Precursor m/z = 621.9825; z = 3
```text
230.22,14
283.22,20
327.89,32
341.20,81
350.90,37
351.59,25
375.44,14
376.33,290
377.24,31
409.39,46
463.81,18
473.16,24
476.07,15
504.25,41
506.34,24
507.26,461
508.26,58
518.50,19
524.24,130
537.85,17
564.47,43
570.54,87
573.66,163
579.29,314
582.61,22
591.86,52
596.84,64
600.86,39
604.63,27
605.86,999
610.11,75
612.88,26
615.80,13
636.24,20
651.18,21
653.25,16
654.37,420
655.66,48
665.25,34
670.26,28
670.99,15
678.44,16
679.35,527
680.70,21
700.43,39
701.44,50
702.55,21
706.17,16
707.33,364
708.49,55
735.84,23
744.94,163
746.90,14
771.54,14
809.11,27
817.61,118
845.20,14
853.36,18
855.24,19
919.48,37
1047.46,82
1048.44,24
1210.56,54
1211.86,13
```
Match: (+229.16)-YDAQPDQYFMK(+229.16)
How sure: very strong, 99%
Close rivals: none close
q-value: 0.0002
Source protein: Actin-related protein 3 (PAPYR_697, A0ABQ8UU89)
Position in protein: 243-253
Neutral mass: 1862.926 Da
Residues whose order the peaks leave open: Y1-D2, A3-Q4, P5-D6
Peak identities: 327.89 [y3^2] | 376.33 [y1] | 377.24 [y1+i] | 409.39 [y4^2] | 473.16 [y5^2] | 507.26 [y2] | 508.26 [b2] | 524.24 [b7^2] | 570.54 [y7-H2O^2] | 579.29 [b3 or y7^2] | 596.84 [b8-H2O^2] | 605.86 [b8^2] | 654.37 [y3] | 707.33 [b4] | 708.49 [b4+i] | 744.94 [b10^2] | 817.61 [y4] | 919.48 [b6] | 1047.46 [b7] | 1048.44 [b7+i] | 1210.56 [b8]

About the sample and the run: The origin of the sample is Paratrimastix pyriformis. Proteins were digested with trypsin. Which instrument and fragmentation? Orbitrap Fusion and CID. MS2 resolution: low (0.5 m/z tolerance).